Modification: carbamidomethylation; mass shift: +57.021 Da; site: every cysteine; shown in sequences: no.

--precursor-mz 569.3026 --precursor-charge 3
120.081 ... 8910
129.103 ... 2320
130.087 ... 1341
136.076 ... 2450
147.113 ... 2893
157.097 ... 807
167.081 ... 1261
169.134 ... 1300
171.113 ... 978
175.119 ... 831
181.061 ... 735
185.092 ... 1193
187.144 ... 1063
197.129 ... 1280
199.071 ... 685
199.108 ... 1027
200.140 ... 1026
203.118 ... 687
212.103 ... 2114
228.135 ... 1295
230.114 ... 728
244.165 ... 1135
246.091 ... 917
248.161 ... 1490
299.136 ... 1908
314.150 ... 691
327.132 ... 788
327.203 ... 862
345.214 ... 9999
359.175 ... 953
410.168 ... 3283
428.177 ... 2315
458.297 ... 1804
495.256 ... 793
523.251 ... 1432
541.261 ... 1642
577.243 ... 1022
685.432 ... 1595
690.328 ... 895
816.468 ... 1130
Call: ESGATIPSFMNIIPTK
Match confidence: strong
Modifications: none
Chemical formula: C76H124N18O24S
Theoretical neutral mass: 1704.8757 Da
Precursor error: +6.0 ppm
Matched intensity: 75%
Bond coverage: 6 of 15
From protein: V-type proton ATPase 116 kDa subunit a 2 (ATP6V0A2, Q9Y487)
Position in protein: 348-363
Peak assignments: 147.113: y1 +K, 248.161: y2 +T, 345.214: y3 +P, 458.297: y4 +I, 685.432: y6 +NI, 816.468: y7 +M, 129.103: y1-H2O, 130.087: y1-NH3, 327.203: y3-H2O, 199.071: b2-H2O, 327.132: b4-H2O, 428.177: b5-H2O, 541.261: b6-H2O, 157.097: int(PS-CO), 167.081: int(PS-H2O), 171.113: int(PT-CO), 185.092: int(PS), 199.108: int(PT), 200.140: int(NI-CO), 212.103: int(GAT-H2O), 228.135: int(NI), 230.114: int(GAT), 246.091: int(MN), 359.175: int(MNI), 577.243: int(PSFMN), 690.328: int(PSFMNI), 120.081: Imm-F

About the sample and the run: Derived from Homo sapiens. Experimental condition: material: cell line; strain: CAOV3. Peptides were produced with trypsin as the protease. Fragmentation by HCD.